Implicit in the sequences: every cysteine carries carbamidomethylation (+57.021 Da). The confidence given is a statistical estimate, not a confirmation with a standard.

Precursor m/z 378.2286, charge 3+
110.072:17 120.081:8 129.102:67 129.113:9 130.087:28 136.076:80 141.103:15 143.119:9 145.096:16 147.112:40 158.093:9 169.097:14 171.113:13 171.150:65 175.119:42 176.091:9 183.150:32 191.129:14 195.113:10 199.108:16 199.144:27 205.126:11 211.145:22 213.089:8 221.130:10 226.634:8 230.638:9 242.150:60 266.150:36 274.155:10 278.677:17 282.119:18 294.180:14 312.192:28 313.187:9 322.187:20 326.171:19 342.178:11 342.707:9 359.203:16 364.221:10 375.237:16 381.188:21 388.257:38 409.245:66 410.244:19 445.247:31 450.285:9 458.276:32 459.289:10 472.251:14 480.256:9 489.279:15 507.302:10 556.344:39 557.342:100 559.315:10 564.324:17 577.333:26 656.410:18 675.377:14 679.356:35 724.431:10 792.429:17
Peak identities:
* 147.11 = y1 +K
* 388.26 = y3 +P[Oxidation]K
* 459.29 = y4 +A
* 556.34 = y5 +P
* 278.68 = y5^2
* 724.43 = y7 +PA
* 199.11 = b2 +TP
* 312.19 = b3 +L
* 409.25 = b4 +P
* 577.33 = b6 +PA
* 129.10 = y1-H2O
* 130.09 = y1-NH3
* 294.18 = b3-H2O
* 559.32 = b6-H2O
* 171.11 = a2
* 266.15 = int(PPA)
* 313.19 = int(AP[Oxidation]K)
Rank 1: TPLPPAPAP[Oxidation]KK (prob. 55%)

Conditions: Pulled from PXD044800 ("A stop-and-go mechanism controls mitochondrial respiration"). The sample was prepared from Saccharomyces cerevisiae. Sample details: material: mitochondria. Digestion was done with trypsin. Measurements were performed with Orbitrap Exploris 480 as the instrument.